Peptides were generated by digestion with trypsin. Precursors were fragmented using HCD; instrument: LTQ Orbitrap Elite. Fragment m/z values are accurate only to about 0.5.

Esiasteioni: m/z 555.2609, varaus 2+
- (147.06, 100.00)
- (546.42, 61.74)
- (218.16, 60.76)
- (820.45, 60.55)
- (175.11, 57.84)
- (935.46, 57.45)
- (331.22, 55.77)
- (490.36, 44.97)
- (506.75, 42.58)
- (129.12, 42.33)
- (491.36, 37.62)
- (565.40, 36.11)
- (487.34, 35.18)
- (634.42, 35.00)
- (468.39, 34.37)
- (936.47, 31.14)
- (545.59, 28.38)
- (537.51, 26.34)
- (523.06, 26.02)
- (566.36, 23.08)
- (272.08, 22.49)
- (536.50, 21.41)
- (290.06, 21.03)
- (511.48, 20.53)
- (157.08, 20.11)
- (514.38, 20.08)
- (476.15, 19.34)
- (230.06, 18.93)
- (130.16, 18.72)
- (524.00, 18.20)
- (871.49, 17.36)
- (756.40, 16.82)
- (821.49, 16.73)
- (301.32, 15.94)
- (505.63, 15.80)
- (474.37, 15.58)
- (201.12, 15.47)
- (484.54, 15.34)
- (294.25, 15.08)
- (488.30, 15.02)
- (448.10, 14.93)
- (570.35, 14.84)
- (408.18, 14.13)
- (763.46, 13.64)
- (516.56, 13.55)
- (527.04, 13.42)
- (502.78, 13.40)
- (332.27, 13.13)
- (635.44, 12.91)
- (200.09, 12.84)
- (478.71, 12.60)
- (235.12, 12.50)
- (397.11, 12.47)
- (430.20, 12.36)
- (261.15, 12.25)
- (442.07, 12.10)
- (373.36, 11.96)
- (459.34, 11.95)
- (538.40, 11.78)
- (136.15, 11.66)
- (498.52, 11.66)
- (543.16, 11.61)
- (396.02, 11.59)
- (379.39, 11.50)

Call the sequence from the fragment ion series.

The neutral mass calculated from the precursor m/z 555.2609 and charge 2+ is 1108.507 Da.

Reading from the C-terminal end, the y series starts at water plus a proton (19.018):
y2 218.16: +199.14 = tentatively A + K/Q, order unknown
y3 331.22: +113.06 = L/I
y4 430.20: +98.98 = V
y5 487.34: +57.14 = G
y6 634.42: +147.08 = maybe F, or M(+15.99)
y7 763.46: +129.04 = E
y8 820.45: +56.99 = G
y9 935.46: +115.01 = D
Step from the final y ion to the whole peptide (MH+): 174.05 = tentatively A + C, or S + S, order unknown

Stepping through the b ions from the N-terminus, beginning from a proton (1.007):
b2 175.11: +174.10 = tentatively A + C, or S + S, order unknown
b3 290.06: +114.95 = D
b? 476.15: +186.09 = tentatively W, or A + D, or E + G, or S + V, order unknown

So far the sequence reads [gap 174.10]DGE[gap 147.08]GVL[gap 199.14], with masses in place of the unread parts. Each L may be isoleucine.

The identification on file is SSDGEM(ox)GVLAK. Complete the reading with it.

- SS: calculated 174.064, observed 174.10
- M(ox): calculated 147.035, observed 147.08
- AK: calculated 199.132, observed 199.14
Total: 1108.507 Da calculated, 1108.507 Da from the precursor.

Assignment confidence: 99%
Assignments: a2 or y1 (147.06), p-H2O++ (546.42), y2 (218.16), y8 (820.45), b2 (175.11), y9 (935.46), y3 (331.22), y1-H2O (129.12), y5 (487.34), y6 (634.42), y9++ (468.39), y9 isotope (936.47), b3-H2O (272.08), b3 (290.06), b2-H2O (157.08), b5 (476.15), y8 isotope (821.49), y2-NH3 (201.12), y5 isotope (488.30), y7 (763.46), y6 isotope (635.44), y4 (430.20)